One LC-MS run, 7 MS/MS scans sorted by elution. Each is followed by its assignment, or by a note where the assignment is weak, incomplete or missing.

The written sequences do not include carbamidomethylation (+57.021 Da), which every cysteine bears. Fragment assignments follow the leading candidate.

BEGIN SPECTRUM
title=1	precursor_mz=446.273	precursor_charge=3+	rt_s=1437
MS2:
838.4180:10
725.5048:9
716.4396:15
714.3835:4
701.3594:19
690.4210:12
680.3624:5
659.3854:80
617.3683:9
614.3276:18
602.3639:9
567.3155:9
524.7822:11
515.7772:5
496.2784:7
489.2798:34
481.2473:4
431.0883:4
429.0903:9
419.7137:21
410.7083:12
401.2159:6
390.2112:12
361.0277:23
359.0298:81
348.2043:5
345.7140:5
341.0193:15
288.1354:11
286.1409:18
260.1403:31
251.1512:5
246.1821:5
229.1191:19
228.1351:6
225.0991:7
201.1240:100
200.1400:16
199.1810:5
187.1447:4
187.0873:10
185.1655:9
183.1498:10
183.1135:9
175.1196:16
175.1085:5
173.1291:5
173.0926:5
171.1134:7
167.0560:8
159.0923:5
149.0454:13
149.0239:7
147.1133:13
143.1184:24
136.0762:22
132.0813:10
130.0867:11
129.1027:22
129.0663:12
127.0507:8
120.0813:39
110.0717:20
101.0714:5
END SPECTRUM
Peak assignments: {"147.1133": "y1 +K", "725.5048": "y6", "228.1351": "b2 +NL", "129.1027": "y1-H2O", "130.0867": "y1-NH3", "481.2473": "b6-NH3", "200.1400": "a2"}
Putative peptide: NLAAGANPIVLRK (confidence 90%)
Intensity explained: 8%; Backbone bonds with an ion: 3 of 12

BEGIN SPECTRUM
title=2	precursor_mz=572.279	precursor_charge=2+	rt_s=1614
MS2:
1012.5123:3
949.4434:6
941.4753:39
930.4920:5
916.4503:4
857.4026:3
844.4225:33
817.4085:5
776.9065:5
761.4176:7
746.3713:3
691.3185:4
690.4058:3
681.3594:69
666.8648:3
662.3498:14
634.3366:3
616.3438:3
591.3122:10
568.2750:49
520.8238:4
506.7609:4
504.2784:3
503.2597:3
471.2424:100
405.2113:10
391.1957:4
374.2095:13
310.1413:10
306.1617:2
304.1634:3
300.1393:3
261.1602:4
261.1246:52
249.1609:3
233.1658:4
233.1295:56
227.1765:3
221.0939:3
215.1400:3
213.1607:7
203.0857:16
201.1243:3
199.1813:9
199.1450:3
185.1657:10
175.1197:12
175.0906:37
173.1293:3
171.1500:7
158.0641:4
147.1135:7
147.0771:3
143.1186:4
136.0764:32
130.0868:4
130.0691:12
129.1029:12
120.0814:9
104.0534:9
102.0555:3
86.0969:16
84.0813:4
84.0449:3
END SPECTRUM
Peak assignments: {"175.1197": "y1 +R", "304.1634": "y2 +E", "405.2113": "y3 +T", "568.2750": "y4 +Y", "681.3594": "y5 +I", "844.4225": "y6 +Y", "941.4753": "y7 +P", "471.2424": "y7++", "1012.5123": "y8 +A", "506.7609": "y8++", "203.0857": "b2 +MA", "300.1393": "b3 +P", "175.0906": "a2", "233.1295": "internal-PY-CO", "261.1246": "internal-PY", "374.2095": "internal-PYI", "84.0449": "immonium E-H2O", "86.0969": "immonium L/I", "102.0555": "immonium E", "104.0534": "immonium M", "136.0764": "immonium Y"}
Putative peptide: MAPYIYTER (confidence 99%)
Intensity explained: 72%; Backbone bonds with an ion: 8 of 8
Likely co-fragmented peptide: EIKNNEEVVASLSER (3+), giving y3 391.1957, y4 504.2784, y5 591.3122, y6 662.3498, y7 761.4176, b7 857.4026

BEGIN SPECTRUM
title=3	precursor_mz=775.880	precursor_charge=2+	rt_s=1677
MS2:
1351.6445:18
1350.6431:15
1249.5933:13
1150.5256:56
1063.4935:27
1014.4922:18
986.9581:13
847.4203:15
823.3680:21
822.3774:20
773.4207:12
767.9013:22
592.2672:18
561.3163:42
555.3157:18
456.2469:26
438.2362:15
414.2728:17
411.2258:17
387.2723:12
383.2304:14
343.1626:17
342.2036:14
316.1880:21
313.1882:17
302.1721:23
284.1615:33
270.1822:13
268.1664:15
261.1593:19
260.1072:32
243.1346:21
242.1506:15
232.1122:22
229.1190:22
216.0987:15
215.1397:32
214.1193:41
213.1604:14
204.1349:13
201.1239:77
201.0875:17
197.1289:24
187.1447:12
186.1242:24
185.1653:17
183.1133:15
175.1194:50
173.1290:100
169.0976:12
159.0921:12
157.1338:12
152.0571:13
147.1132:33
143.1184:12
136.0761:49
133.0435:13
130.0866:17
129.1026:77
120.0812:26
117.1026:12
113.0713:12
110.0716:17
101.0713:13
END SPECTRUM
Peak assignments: {"175.1194": "y1 +R", "847.4203": "y7", "1150.5256": "y10 +SSE", "1249.5933": "y11 +V", "1350.6431": "y12 +T", "201.1239": "b2 +TV", "302.1721": "b3 +T", "183.1133": "b2-H2O", "284.1615": "b3-H2O", "383.2304": "b4-H2O", "173.1290": "a2", "1351.6445": "y12 isotope"}
Putative peptide: TVTVSSEETEEALR (confidence 90%)
Intensity explained: 29%; Backbone bonds with an ion: 5 of 13

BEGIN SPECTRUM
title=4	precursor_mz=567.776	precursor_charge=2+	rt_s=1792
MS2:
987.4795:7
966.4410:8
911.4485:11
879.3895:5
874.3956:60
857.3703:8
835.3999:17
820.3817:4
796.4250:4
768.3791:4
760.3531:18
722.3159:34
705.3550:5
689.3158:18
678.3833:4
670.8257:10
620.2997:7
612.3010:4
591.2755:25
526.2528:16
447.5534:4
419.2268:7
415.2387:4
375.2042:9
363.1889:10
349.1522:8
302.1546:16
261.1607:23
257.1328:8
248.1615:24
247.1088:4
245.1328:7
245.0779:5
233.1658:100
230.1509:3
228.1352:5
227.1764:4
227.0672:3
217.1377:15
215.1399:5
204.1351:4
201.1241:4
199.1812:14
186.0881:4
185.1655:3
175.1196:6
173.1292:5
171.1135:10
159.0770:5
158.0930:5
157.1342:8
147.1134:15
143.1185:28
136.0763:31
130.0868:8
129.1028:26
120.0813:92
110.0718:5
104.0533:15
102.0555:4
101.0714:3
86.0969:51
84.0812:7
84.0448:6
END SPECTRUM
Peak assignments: {"147.1134": "y1 +K", "363.1889": "y3 +ES", "526.2528": "y4 +Y", "689.3158": "y5 +Y", "760.3531": "y6 +A", "874.3956": "y7 +N", "987.4795": "y8 +L", "261.1607": "b2 +FL", "375.2042": "b3 +N", "129.1028": "y1-H2O", "130.0868": "y1-NH3", "857.3703": "y7-NH3", "233.1658": "a2", "158.0930": "internal-NA-CO", "186.0881": "internal-NA", "228.1352": "internal-LN", "349.1522": "internal-NAY", "84.0448": "immonium E-H2O", "84.0812": "immonium K-NH3", "86.0969": "immonium L/I", "102.0555": "immonium E", "120.0813": "immonium F", "136.0763": "immonium Y"}
Putative peptide: FLNAYYESK (confidence 99%)
Intensity explained: 59%; Backbone bonds with an ion: 7 of 8

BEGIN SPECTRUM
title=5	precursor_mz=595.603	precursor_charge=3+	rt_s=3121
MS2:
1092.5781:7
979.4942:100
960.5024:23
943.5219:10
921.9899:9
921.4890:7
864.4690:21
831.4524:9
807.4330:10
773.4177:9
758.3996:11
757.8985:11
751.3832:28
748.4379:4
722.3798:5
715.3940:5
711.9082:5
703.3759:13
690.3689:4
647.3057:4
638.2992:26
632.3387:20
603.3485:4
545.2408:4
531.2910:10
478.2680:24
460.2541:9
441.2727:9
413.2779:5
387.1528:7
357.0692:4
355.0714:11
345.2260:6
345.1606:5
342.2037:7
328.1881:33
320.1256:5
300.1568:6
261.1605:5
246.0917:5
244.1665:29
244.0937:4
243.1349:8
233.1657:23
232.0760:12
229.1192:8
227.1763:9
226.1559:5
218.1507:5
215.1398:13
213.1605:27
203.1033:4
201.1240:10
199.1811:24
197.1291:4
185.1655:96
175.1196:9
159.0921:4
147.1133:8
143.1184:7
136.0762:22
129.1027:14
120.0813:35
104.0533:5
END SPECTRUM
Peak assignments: {"175.1196": "y1 +R", "345.2260": "y3 +AV", "460.2541": "y4 +D", "531.2910": "y5 +A", "632.3387": "y6 +T", "703.3759": "y7 +A", "232.0760": "b2 +AC", "345.1606": "b3 +I", "545.2408": "b5 +AE", "104.0533": "immonium M", "136.0762": "immonium Y"}
Putative peptide: ACIAEMYDQATADAVR (confidence 90%)
Intensity explained: 13%; Backbone bonds with an ion: 9 of 15
Likely co-fragmented peptide: VIDLLCPYAK (2+), giving y1 147.1133, b2 213.1605, y2 218.1507, b3 328.1881, b4 441.2727, y4 478.2680, y5 638.2992, y6 751.3832, y7 864.4690, y8 979.4942, y9 1092.5781

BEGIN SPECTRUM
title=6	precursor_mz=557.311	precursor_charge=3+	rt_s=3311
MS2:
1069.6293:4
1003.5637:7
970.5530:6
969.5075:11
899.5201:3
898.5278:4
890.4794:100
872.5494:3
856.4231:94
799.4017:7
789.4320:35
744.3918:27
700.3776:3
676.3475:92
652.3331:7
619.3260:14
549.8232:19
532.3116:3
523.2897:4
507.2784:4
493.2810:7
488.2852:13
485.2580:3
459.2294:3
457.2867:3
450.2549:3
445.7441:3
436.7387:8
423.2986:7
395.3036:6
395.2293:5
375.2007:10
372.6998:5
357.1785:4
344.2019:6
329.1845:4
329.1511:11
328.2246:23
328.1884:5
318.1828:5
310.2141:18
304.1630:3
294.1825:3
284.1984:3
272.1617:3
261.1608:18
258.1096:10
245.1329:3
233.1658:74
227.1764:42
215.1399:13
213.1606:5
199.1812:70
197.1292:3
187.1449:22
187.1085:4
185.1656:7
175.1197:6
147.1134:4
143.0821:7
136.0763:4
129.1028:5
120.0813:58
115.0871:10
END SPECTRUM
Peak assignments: {"147.1134": "y1 +K", "532.3116": "y4 +EKQ", "744.3918": "y6 +PD", "372.6998": "y6++", "970.5530": "y8 +LI", "1069.6293": "y9 +V", "143.0821": "b2 +AA", "258.1096": "b3 +D", "357.1785": "b4 +V", "700.3776": "b7 +IMV", "129.1028": "y1-H2O", "115.0871": "a2", "329.1845": "a4"}
Putative peptide: AADVIMVLIPDEKQK (confidence 90%)
Intensity explained: 9%; Backbone bonds with an ion: 8 of 14

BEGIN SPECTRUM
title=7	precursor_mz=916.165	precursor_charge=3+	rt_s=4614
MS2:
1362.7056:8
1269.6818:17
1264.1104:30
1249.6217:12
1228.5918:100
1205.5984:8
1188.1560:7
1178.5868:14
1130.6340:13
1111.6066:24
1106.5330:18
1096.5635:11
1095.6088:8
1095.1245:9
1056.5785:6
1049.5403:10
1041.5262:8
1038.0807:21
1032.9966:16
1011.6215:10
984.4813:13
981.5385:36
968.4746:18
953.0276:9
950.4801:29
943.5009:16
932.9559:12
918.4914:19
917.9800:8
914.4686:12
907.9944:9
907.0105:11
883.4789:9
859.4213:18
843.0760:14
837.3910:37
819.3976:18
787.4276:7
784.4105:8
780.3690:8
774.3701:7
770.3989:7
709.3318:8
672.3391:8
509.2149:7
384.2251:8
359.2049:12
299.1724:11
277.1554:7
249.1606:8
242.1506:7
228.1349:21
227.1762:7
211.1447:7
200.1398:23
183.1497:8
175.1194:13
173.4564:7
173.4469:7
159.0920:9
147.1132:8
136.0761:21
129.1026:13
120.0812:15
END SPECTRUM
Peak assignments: {"147.1132": "y1 +K", "953.0276": "y18++", "981.5385": "y19++ +G", "1038.0807": "y20++ +L", "672.3391": "b7", "129.1026": "y1-H2O", "136.0761": "immonium Y"}
Putative peptide: MGIADALLGGATYSTADTVRPALQLIK (confidence 60%)

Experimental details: Proteomic stable isotope probing was used to identify active members of mouse cecal microbiota that assimilate carbon from glucose. Cecal microbiota were incubated anaerobically in deoxygenated M9 medium with 100% U-13C glucose, and proteins were analysed by metaproteomics to measure 13C incorporation. Experimental condition: organism: mouse cecal microbiota; treatment: 100% U-13C glucose labelling; medium: deoxygenated M9 medium with 0.3 g/L sodium thioglycolate; setting: anaerobic incubation. The digesting enzyme was trypsin. Instrument: Orbitrap Fusion Lumos; fragmentation: HCD.